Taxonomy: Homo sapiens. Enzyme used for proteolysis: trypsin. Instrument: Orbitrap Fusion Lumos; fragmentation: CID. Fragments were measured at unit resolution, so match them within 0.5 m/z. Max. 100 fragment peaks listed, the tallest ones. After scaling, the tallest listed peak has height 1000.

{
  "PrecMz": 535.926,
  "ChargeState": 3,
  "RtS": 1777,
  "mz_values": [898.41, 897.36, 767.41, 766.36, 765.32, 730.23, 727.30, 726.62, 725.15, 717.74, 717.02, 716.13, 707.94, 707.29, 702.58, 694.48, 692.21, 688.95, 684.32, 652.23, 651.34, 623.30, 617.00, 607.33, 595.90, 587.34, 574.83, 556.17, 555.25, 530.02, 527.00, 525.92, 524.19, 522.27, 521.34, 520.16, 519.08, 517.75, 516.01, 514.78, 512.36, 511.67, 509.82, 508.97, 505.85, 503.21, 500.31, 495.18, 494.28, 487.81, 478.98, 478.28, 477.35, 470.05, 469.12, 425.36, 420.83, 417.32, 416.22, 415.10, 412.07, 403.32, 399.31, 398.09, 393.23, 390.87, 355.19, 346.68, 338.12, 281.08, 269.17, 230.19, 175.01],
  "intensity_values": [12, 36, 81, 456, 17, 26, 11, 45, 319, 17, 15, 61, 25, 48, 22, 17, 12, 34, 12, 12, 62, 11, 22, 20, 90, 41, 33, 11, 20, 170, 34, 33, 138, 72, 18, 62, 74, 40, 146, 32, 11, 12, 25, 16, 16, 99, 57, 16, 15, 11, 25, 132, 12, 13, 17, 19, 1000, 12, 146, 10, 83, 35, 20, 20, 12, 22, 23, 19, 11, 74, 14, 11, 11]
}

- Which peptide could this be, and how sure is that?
  (+229.16)-YEEDMHRPGSR, probability 99%

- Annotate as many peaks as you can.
  355.19  y6(2+)
412.07  y7-18(2+) or y7-17(2+)
416.22  y4
417.32  y4+i
420.83  y7(2+)
478.28  y8(2+)
517.75  b6(2+)
522.27  b2
530.02  precursor-18(3+)
555.25  y5-17
595.90  b7(2+)
607.33  y10(2+)
651.34  b3
652.23  b3+i
766.36  b4
767.41  b4+i
897.36  b5
898.41  b5+i

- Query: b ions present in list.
  b2, b3, b4, b5, b6 and b7.

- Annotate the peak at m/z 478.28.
  At m/z 478.28: y8(2+), corresponding to the last 8 residues (DMHRPGSR), charge 2+.

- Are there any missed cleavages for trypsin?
  No, none.